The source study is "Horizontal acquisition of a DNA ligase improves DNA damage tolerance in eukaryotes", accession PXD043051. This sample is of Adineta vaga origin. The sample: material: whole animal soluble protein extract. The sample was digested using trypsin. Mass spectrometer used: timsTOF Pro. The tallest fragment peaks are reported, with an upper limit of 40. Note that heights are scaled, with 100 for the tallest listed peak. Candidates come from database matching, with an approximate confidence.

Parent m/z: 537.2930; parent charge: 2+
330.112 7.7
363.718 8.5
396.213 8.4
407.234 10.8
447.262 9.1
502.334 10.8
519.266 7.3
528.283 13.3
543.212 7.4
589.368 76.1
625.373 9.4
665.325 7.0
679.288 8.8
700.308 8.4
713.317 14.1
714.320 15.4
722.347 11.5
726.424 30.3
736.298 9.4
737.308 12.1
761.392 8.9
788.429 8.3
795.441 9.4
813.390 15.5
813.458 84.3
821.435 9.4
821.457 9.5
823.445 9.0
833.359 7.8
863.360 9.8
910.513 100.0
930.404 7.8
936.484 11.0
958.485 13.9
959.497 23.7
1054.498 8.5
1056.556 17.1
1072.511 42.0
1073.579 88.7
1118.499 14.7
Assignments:
502.334 → y4
589.368 → y5
726.424 → y6
363.718 → y6^2+
813.458 → y7
407.234 → y7^2+
910.513 → y8
795.441 → y7-18
528.283 → precursor-18^2+
1073.579 → precursor
Best candidate: YPSHSITLR
How sure: 0.99
Modified residues: none | Chemical formula: C48H76N14O14 | Mass error: +4.6 ppm | Matched intensity: 55% | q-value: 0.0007 | Order taken from the database: I6-R9